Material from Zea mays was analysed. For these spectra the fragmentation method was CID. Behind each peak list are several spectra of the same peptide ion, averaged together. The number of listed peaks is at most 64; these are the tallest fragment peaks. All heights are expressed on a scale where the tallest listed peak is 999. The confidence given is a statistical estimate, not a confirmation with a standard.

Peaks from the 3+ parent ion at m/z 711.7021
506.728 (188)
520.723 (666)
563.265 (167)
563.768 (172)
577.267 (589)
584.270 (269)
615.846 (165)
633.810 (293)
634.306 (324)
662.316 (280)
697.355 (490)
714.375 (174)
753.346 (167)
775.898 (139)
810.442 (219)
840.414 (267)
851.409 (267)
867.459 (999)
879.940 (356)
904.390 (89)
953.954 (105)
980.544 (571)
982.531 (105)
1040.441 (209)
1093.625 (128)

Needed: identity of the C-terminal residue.
Arginine (R).

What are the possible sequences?
* VFQHEFDHLLGILFFDR (confidence 99%)

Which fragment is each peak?
520.723 b8^2; 577.267 b9^2; 584.270 y4; 615.846 y10^2; 633.810 b10^2; 634.306 b10^2 13C; 662.316 b11^2; 697.355 y5; 810.442 y6; 840.414 b14-NH3^2; 867.459 y7; 879.940 y14^2; 980.544 y8; 1040.441 b8; 1093.625 y9